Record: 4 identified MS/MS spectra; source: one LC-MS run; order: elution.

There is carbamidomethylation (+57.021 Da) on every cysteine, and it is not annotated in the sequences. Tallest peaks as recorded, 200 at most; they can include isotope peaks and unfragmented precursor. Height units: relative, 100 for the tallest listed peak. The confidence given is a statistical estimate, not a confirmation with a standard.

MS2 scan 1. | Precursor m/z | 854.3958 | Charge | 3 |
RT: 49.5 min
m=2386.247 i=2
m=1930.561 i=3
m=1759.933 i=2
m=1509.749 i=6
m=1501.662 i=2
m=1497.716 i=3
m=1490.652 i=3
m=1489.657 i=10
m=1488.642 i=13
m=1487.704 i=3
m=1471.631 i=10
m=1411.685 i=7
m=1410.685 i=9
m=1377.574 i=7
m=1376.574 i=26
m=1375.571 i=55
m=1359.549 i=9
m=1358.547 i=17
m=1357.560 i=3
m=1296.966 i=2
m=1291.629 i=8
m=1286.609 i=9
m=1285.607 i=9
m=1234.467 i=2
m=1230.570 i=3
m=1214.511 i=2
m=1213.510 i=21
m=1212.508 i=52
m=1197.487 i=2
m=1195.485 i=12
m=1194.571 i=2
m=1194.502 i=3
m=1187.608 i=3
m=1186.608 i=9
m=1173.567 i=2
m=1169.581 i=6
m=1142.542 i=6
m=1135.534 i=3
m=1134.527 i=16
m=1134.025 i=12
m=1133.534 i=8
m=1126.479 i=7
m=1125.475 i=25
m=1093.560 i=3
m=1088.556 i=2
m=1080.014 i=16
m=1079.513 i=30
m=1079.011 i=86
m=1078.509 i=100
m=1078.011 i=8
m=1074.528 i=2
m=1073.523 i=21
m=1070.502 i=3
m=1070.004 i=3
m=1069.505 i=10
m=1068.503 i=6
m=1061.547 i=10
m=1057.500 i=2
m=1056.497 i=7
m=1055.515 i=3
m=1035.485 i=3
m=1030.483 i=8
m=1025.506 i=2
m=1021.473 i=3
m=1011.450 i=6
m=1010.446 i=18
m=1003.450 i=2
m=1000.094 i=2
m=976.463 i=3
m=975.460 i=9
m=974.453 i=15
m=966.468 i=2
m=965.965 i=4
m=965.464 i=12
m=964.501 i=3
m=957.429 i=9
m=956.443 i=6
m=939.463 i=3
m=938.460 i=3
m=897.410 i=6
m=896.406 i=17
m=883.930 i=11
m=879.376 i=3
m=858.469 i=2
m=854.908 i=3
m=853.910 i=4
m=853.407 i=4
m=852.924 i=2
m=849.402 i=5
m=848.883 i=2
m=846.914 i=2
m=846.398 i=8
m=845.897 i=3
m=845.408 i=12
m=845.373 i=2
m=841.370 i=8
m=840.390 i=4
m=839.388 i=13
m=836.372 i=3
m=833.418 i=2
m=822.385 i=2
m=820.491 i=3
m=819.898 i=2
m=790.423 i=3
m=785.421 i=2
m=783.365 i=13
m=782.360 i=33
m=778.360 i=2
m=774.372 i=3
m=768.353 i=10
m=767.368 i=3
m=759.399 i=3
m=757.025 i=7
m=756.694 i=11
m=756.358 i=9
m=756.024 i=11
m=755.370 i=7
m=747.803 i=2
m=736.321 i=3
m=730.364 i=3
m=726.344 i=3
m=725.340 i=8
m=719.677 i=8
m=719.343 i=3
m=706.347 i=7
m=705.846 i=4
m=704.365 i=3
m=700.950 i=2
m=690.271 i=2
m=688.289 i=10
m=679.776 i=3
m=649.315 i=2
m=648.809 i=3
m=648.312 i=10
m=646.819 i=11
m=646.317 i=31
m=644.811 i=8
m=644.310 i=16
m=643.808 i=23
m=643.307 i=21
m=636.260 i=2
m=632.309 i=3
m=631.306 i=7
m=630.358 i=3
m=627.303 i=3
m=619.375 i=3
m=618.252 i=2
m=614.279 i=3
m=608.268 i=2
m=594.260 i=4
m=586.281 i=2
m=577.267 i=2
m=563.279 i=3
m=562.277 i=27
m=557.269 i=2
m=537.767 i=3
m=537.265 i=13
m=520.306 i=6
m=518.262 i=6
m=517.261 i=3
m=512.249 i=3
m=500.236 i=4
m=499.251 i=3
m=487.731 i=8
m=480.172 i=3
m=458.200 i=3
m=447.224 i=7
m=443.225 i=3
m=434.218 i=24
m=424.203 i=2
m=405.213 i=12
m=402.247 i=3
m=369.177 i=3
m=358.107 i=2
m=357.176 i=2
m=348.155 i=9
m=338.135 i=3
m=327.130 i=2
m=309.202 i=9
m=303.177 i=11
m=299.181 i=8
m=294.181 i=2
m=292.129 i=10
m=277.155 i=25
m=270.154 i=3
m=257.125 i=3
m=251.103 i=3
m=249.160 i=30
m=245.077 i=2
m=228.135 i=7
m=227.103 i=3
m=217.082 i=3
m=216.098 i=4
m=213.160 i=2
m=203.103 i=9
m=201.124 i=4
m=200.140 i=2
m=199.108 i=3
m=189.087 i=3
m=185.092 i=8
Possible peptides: {"TSTNLNSQQVIYSDNNGYQMQR": "99%"}
Matched intensity: 43%
Source protein: Epididymis-specific alpha-mannosidase (MAN2B2, Q9Y2E5)
Position in protein: 719-740
Residues whose order the peaks leave open: T3-L5, S7-Q8, Q21-R22
Explained peaks:
* 303.177 = y2+
* 434.218 = y3+
* 562.277 = y4+
* 725.340 = y5+
* 782.360 = y6+
* 896.406 = y7+
* 1010.446 = y8+
* 1125.475 = y9+
* 1212.508 = y10+
* 1375.571 = y11+
* 688.289 = y11++
* 1488.642 = y12+
* 1230.570 = y21++
* 189.087 = b2+
* 517.261 = b5+
* 631.306 = b6+
* 846.398 = b8+
* 974.453 = b9+
* 1073.523 = b10+
* 1186.608 = b11+
* 879.376 = y7-NH3+
* 1194.502 = y10-H2O+
* 1195.485 = y10-NH3+
* 1357.560 = y11-H2O+
* 1358.547 = y11-NH3+
* 679.776 = y11-NH3++
* 1471.631 = y12-NH3+
* 736.321 = y12-NH3++
* 499.251 = b5-H2O+
* 500.236 = b5-NH3+
* 614.279 = b6-NH3+
* 956.443 = b9-H2O+
* 957.429 = b9-NH3+
* 1055.515 = b10-H2O+
* 1056.497 = b10-NH3+
* 1169.581 = b11-NH3+
* 200.140 = internal NL-CO
* 213.160 = internal VI
* 216.098 = internal TN
* 228.135 = internal NL
* 249.160 = internal IY-CO
* 251.103 = internal YS
* 257.125 = internal QQ
* 277.155 = internal IY
* 292.129 = internal YQ
* 443.225 = internal TNLN
* 458.200 = internal NSQQ
* 480.172 = internal YSDN
* 563.279 = y4+ M+1
* 632.309 = b6+ M+1
* 726.344 = y5+ M+1
* 783.365 = y6+ M+1
* 897.410 = y7+ M+1
* 975.460 = b9+ M+1
* 976.463 = b9+ M+2
* 1011.450 = y8+ M+1
* 1057.500 = b10-NH3+ M+1
* 1074.528 = b10+ M+1
* 1126.479 = y9+ M+1
* 1187.608 = b11+ M+1
* 1213.510 = y10+ M+1
* 1214.511 = y10+ M+2
* 1359.549 = y11-NH3+ M+1
* 1376.574 = y11+ M+1
* 1377.574 = y11+ M+2
* 1489.657 = y12+ M+1
* 1490.652 = y12+ M+2

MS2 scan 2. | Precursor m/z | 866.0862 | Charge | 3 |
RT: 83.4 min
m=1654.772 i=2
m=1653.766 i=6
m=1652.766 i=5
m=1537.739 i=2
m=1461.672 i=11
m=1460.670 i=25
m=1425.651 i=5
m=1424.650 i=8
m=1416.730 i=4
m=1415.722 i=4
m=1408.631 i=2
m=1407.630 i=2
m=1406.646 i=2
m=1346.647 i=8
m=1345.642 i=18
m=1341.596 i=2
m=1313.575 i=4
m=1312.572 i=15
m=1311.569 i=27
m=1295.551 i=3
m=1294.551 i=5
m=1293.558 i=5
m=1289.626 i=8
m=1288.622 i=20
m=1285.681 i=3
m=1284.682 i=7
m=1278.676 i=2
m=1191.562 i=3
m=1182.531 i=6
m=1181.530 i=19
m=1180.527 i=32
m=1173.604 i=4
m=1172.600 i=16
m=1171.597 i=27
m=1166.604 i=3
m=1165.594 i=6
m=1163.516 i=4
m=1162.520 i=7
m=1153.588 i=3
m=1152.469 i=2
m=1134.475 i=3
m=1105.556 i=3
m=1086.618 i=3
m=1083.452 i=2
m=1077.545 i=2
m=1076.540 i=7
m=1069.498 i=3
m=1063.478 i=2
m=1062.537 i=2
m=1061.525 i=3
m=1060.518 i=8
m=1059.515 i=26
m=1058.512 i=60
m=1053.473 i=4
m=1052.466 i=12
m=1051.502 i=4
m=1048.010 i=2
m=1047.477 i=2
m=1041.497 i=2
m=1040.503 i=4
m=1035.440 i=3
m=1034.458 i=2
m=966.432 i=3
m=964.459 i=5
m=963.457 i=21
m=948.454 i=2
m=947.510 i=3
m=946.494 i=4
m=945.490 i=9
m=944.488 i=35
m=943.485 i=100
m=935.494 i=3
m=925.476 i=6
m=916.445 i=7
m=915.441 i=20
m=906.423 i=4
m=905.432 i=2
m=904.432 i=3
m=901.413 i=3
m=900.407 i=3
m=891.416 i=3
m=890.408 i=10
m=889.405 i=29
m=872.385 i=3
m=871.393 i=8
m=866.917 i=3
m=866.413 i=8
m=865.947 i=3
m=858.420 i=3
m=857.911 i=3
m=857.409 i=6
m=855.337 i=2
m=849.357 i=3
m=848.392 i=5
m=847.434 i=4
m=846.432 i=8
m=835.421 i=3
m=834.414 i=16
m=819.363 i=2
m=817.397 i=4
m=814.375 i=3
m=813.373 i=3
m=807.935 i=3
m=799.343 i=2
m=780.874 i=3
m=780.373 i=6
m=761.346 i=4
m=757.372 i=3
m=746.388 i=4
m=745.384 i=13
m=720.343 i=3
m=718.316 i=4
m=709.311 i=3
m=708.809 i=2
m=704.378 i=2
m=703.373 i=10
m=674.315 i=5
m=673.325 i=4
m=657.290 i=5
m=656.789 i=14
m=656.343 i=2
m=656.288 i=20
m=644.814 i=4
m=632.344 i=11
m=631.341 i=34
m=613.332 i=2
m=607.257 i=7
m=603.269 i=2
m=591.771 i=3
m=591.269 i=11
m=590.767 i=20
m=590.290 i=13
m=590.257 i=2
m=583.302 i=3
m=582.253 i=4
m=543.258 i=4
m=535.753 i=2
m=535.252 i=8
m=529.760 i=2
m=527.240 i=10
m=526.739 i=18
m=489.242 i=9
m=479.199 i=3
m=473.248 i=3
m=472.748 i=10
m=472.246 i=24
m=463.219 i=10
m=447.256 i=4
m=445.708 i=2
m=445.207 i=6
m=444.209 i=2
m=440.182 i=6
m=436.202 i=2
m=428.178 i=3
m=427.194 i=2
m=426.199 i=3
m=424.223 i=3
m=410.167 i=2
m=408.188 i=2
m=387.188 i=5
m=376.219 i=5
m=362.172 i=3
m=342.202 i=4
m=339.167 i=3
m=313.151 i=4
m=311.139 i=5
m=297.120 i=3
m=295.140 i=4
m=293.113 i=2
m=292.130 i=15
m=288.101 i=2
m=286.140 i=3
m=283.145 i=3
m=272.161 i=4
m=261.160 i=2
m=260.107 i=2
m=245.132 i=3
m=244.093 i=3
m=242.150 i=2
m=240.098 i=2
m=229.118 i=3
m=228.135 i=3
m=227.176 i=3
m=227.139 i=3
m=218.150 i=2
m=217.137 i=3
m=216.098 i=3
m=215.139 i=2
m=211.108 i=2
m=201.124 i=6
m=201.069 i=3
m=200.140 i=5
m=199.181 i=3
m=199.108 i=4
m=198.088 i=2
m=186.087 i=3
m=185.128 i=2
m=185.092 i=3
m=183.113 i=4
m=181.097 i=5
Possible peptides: {"TPYTPNSQYQMLLDPTNPSAGTAK via the M+1 peak": "90%"}
Matched intensity: 58%
Source protein: MYND-type zinc finger-containing chromatin reader ZMYND8 (ZMYND8, Q9ULU4)
Position in protein: 367-390
Residues whose order the peaks leave open: T1-P2, P5-N6, P18-S19, G21-T22, A23-K24
Explained peaks:
* 218.150 = y2+
* 376.219 = y4+
* 447.256 = y5+
* 631.341 = y7+
* 745.384 = y8+
* 846.432 = y9+
* 943.485 = y10+
* 472.246 = y10++
* 1058.512 = y11+
* 529.760 = y11++
* 1171.597 = y12+
* 1284.682 = y13+
* 1415.722 = y14+
* 199.108 = b2+
* 362.172 = b3+
* 463.219 = b4+
* 674.315 = b6+
* 761.346 = b7+
* 889.405 = b8+
* 1052.466 = b9+
* 1180.527 = b10+
* 1311.569 = b11+
* 1424.650 = b12+
* 1537.739 = b13+
* 1652.766 = b14+
* 200.140 = y2-H2O+
* 201.124 = y2-NH3+
* 613.332 = y7-H2O+
* 925.476 = y10-H2O+
* 1040.503 = y11-H2O+
* 1153.588 = y12-H2O+
* 181.097 = b2-H2O+
* 445.207 = b4-H2O+
* 871.393 = b8-H2O+
* 872.385 = b8-NH3+
* 1034.458 = b9-H2O+
* 1035.440 = b9-NH3+
* 1162.520 = b10-H2O+
* 1293.558 = b11-H2O+
* 1294.551 = b11-NH3+
* 1406.646 = b12-H2O+
* 1407.630 = b12-NH3+
* 185.092 = internal PS
* 198.088 = internal SQ-H2O
* 199.181 = internal LL-CO
* 216.098 = internal SQ
* 217.137 = internal ML-CO
* 227.176 = internal LL
* 229.118 = internal LD
* 245.132 = internal ML
* 260.107 = internal QM
* 292.130 = internal QY
* 295.140 = internal TPN-H2O
* 313.151 = internal TPN
* 342.202 = internal LLD
* 427.194 = internal PNSQ
* 428.178 = internal DPTN
* 590.257 = internal PNSQY
* 718.316 = internal PNSQYQ
* 472.748 = y10++ M+1
* 473.248 = y10++ M+2
* 632.344 = y7+ M+1
* 746.388 = y8+ M+1
* 847.434 = y9+ M+1
* 890.408 = b8+ M+1
* 891.416 = b8+ M+2
* 944.488 = y10+ M+1
* 945.490 = y10+ M+2
* 946.494 = y10+ M+3
* 1041.497 = y11-H2O+ M+1
* 1053.473 = b9+ M+1
* 1059.515 = y11+ M+1
* 1060.518 = y11+ M+2
* 1061.525 = y11+ M+3
* 1163.516 = b10-H2O+ M+1
* 1172.600 = y12+ M+1
* 1173.604 = y12+ M+2
* 1181.530 = b10+ M+1
* 1182.531 = b10+ M+2
* 1285.681 = y13+ M+1
* 1295.551 = b11-NH3+ M+1
* 1312.572 = b11+ M+1
* 1313.575 = b11+ M+2
* 1408.631 = b12-NH3+ M+1
* 1416.730 = y14+ M+1
* 1425.651 = b12+ M+1
* 1653.766 = b14+ M+1
* 1654.772 = b14+ M+2

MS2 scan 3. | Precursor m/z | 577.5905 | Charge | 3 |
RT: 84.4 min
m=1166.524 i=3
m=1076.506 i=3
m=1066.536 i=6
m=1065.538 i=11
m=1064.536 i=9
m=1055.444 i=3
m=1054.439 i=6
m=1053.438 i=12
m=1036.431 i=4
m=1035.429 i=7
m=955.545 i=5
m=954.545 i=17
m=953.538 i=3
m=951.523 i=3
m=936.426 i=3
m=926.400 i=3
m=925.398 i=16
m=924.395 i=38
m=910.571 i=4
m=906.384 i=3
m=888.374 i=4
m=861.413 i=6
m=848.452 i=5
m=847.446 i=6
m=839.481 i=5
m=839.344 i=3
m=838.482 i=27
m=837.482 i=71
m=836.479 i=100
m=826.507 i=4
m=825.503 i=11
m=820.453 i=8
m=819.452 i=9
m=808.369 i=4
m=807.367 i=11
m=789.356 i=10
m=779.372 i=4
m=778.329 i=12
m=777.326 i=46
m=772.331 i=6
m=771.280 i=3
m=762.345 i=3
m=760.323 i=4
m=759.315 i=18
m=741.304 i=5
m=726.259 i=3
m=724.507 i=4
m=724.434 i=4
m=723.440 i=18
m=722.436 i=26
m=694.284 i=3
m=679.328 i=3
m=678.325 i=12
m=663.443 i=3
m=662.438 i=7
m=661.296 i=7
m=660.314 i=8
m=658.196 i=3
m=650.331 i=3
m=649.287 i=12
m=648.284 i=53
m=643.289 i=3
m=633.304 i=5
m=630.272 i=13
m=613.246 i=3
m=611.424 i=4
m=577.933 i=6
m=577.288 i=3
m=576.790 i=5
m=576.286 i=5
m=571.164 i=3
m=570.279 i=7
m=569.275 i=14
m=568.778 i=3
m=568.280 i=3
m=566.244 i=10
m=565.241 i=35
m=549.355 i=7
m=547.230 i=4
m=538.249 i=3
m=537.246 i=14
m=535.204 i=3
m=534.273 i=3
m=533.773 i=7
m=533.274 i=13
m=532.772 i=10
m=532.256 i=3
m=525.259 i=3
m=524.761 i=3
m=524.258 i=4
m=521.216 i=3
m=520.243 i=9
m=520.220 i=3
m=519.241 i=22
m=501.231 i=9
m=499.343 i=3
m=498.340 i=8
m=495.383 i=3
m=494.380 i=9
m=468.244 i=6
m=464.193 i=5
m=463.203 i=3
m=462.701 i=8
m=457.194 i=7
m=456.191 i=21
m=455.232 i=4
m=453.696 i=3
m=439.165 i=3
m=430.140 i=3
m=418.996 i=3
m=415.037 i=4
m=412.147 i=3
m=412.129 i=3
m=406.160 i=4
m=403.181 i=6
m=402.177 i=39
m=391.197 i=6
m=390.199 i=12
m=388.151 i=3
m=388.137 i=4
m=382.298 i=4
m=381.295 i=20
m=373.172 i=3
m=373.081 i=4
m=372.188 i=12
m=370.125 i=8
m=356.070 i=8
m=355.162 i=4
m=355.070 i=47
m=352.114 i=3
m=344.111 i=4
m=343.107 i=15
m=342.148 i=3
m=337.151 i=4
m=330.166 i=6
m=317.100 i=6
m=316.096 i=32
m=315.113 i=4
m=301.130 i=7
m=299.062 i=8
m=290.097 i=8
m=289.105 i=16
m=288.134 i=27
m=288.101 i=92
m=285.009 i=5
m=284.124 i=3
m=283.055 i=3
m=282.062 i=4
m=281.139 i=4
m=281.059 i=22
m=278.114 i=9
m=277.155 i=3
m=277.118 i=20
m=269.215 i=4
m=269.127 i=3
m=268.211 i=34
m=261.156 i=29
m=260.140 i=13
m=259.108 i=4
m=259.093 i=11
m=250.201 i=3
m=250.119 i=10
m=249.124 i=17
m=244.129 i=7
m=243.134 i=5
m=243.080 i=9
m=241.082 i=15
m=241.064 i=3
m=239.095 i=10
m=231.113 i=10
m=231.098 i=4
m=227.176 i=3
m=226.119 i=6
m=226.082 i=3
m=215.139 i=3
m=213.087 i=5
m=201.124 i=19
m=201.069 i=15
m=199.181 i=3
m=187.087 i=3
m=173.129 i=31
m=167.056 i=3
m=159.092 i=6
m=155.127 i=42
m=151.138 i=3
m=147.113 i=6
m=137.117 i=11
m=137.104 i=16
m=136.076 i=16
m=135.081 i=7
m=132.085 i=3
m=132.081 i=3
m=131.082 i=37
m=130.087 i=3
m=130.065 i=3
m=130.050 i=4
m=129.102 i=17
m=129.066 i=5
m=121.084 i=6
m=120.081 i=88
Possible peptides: {"TWNYLEFEEEENK": "99%"}
Matched intensity: 38%
Source protein: Glomulin (GLMN, Q92990)
Position in protein: 268-280
Residues whose order the peaks leave open: T1-W2
Explained peaks:
* 147.113 = y1+
* 261.156 = y2+
* 131.082 = y2++
* 390.199 = y3+
* 519.241 = y4+
* 648.284 = y5+
* 777.326 = y6+
* 924.395 = y7+
* 462.701 = y7++
* 1053.438 = y8+
* 1166.524 = y9+
* 288.134 = b2+
* 402.177 = b3+
* 565.241 = b4+
* 678.325 = b5+
* 807.367 = b6+
* 129.102 = y1-H2O+
* 130.087 = y1-NH3+
* 244.129 = y2-NH3+
* 372.188 = y3-H2O+
* 373.172 = y3-NH3+
* 187.087 = y3-NH3++
* 501.231 = y4-H2O+
* 630.272 = y5-H2O+
* 759.315 = y6-H2O+
* 906.384 = y7-H2O+
* 453.696 = y7-H2O++
* 1035.429 = y8-H2O+
* 547.230 = b4-H2O+
* 660.314 = b5-H2O+
* 661.296 = b5-NH3+
* 789.356 = b6-H2O+
* 936.426 = b7-H2O+
* 260.140 = a2+
* 537.246 = a4+
* 650.331 = a5+
* 779.372 = a6+
* 370.125 = internal EEE-H2O
* 388.137 = internal EEE
* 388.151 = internal EFE-H2O
* 391.197 = internal NYL
* 406.160 = internal EFE
* 464.193 = internal WNY
* 520.243 = internal NYLE
* 535.204 = internal EFEE
* 120.081 = imm. F
* 136.076 = imm. Y
* 159.092 = imm. W
* 121.084 = imm. F M+1
* 403.181 = b3+ M+1
* 463.203 = y7++ M+1
* 538.249 = a4+ M+1
* 566.244 = b4+ M+1
* 649.287 = y5+ M+1
* 679.328 = b5+ M+1
* 760.323 = y6-H2O+ M+1
* 778.329 = y6+ M+1
* 808.369 = b6+ M+1
* 925.398 = y7+ M+1
* 926.400 = y7+ M+2
* 1036.431 = y8-H2O+ M+1
* 1054.439 = y8+ M+1
* 1055.444 = y8+ M+2

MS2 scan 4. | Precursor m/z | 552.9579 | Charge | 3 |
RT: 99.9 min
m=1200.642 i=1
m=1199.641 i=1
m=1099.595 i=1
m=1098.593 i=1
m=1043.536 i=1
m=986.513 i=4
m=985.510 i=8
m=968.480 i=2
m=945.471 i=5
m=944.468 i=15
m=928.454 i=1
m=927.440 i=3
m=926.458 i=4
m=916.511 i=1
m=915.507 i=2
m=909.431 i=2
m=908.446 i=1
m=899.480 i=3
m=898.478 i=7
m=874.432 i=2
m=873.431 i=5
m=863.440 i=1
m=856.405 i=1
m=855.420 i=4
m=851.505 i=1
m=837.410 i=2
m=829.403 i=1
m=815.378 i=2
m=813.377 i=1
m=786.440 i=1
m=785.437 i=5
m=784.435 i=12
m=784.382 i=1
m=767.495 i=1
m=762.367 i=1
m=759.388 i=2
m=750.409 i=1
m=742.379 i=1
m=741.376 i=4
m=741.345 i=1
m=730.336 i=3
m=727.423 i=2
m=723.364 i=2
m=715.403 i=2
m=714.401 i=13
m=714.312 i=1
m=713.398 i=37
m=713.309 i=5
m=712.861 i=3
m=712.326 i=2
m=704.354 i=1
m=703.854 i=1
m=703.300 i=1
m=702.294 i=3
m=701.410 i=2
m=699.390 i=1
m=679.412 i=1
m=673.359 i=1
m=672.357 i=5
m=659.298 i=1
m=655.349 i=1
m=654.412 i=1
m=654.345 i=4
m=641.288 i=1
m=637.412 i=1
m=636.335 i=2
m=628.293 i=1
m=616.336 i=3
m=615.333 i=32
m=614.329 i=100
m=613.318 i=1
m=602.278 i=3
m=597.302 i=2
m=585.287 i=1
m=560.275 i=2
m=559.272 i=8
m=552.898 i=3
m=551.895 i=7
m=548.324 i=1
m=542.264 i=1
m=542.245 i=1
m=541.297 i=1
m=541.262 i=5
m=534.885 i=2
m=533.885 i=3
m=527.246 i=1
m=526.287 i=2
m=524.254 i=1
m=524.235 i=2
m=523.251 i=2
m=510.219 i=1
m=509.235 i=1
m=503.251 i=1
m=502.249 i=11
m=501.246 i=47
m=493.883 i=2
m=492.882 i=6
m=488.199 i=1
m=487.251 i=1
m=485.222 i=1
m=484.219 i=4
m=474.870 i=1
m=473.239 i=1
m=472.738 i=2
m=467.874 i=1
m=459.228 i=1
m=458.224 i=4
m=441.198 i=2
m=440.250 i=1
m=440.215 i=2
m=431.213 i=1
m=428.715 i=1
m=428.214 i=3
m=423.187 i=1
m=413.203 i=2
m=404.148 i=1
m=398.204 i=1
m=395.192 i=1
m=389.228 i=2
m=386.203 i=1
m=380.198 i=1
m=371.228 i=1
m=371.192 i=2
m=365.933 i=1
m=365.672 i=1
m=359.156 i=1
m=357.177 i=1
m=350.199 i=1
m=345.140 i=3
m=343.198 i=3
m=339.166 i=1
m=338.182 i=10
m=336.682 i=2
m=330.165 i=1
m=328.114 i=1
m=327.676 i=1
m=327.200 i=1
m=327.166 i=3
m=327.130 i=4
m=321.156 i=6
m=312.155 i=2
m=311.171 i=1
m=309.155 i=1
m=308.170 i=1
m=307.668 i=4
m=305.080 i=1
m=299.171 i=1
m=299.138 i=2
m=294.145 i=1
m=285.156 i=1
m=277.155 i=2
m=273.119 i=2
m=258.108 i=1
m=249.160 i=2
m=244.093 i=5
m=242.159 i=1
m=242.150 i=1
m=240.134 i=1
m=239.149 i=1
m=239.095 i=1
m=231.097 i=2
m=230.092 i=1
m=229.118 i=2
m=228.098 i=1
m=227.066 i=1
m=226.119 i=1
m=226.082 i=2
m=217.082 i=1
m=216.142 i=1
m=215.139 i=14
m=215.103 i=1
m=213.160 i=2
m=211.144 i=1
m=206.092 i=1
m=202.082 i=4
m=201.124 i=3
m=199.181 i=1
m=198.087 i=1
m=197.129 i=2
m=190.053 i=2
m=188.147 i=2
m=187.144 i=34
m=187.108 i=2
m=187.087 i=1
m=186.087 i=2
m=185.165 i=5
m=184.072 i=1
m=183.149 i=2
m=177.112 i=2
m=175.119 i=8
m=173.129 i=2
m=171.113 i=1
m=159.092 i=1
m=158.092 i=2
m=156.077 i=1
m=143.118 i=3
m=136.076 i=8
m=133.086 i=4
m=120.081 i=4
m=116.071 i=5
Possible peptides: {"TLQDTLSNAVIYYR": "99%"}
Matched intensity: 75%
Source protein: Kelch repeat and BTB domain-containing protein 4 (KBTBD4, Q9NVX7)
Position in protein: 355-368
Residues whose order the peaks leave open: T1-L2
Explained peaks:
* 175.119 = y1+
* 338.182 = y2+
* 501.246 = y3+
* 614.329 = y4+
* 307.668 = y4++
* 713.398 = y5+
* 784.435 = y6+
* 898.478 = y7+
* 985.510 = y8+
* 1098.593 = y9+
* 1199.641 = y10+
* 215.139 = b2+
* 343.198 = b3+
* 458.224 = b4+
* 559.272 = b5+
* 672.357 = b6+
* 759.388 = b7+
* 873.431 = b8+
* 944.468 = b9+
* 1043.536 = b10+
* 158.092 = y1-NH3+
* 321.156 = y2-NH3+
* 484.219 = y3-NH3+
* 597.302 = y4-NH3+
* 968.480 = y8-NH3+
* 712.861 = y12-H2O++
* 197.129 = b2-H2O+
* 440.215 = b4-H2O+
* 441.198 = b4-NH3+
* 541.262 = b5-H2O+
* 542.245 = b5-NH3+
* 654.345 = b6-H2O+
* 741.376 = b7-H2O+
* 855.420 = b8-H2O+
* 856.405 = b8-NH3+
* 926.458 = b9-H2O+
* 927.440 = b9-NH3+
* 187.144 = a2+
* 143.118 = internal AV-CO
* 171.113 = internal AV
* 173.129 = internal LS-CO
* 184.072 = internal SN-H2O
* 185.165 = internal VI-CO
* 186.087 = internal NA
* 201.124 = internal LS
* 202.082 = internal SN
* 213.160 = internal VI
* 217.082 = internal DT
* 242.150 = internal LQ
* 244.093 = internal QD
* 249.160 = internal IY-CO
* 273.119 = internal SNA
* 277.155 = internal IY
* 285.156 = internal NAV
* 312.155 = internal DTL-H2O
* 327.130 = internal QDT-H2O
* 330.165 = internal DTL
* 345.140 = internal QDT
* 357.177 = internal LQD
* 386.203 = internal LSNA
* 136.076 = imm. Y
* 188.147 = a2+ M+1
* 216.142 = b2+ M+1
* 308.170 = y4++ M+1
* 459.228 = b4+ M+1
* 485.222 = y3-NH3+ M+1
* 502.249 = y3+ M+1
* 503.251 = y3+ M+2
* 542.264 = b5-H2O+ M+1
* 560.275 = b5+ M+1
* 615.333 = y4+ M+1
* 616.336 = y4+ M+2
* 655.349 = b6-H2O+ M+1
* 673.359 = b6+ M+1
* 714.401 = y5+ M+1
* 715.403 = y5+ M+2
* 742.379 = b7-H2O+ M+1
* 785.437 = y6+ M+1
* 786.440 = y6+ M+2
* 874.432 = b8+ M+1
* 899.480 = y7+ M+1
* 945.471 = b9+ M+1
* 986.513 = y8+ M+1
* 1099.595 = y9+ M+1

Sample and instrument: organism=Homo sapiens. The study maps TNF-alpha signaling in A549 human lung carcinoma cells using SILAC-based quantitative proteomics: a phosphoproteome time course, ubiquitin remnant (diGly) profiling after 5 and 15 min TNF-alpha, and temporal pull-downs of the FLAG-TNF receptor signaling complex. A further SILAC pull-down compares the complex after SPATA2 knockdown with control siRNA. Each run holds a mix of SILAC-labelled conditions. Sample conditions: strain: A549; material: cells; treatment: TNF-alpha; extract: diGly ubiquitin remnant enrichment, SCX fractionation; method: SILAC labelling; fraction: 1. The sample was digested using trypsin. The method of fragmentation was HCD.